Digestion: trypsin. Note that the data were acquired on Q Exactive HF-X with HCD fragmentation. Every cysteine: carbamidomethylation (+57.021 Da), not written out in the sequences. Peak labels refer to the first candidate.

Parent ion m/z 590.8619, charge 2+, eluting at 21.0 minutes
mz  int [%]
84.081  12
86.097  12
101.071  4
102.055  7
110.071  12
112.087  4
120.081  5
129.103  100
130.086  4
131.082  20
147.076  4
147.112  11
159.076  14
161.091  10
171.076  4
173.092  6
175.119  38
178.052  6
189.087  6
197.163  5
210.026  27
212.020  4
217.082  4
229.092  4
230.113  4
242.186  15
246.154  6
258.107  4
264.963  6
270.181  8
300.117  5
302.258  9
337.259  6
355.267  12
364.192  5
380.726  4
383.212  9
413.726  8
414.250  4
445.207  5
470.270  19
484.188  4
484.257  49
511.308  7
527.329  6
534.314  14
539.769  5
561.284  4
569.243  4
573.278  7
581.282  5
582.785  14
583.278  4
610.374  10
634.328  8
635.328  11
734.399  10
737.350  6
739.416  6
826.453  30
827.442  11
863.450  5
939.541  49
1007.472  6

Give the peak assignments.
- 939.541: y8
- 175.119: y1
- 826.453: y7
- 470.270: y8(2+)
- 242.186: b2
- 534.314: y9(2+)
- 355.267: b3
- 86.097: L/I immonium
- 84.081: K-NH3 immonium
- 110.071: H immonium
- 610.374: y5
- 383.212: y3
- 413.726: y7(2+)
- 511.308: y4
- 102.055: E immonium
- 246.154: y2
- 337.259: b3-H2O
- 739.416: y6
- 112.087: R-NH3 immonium

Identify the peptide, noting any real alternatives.
LKLSEVKHAR
How sure: very strong

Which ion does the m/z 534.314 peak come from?
m/z 534.314: y9(2+), the last 9 residues (KLSEVKHAR), charge 2+.

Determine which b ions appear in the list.
b2 and b3.

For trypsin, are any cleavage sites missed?
2 altogether: after K2 and K7.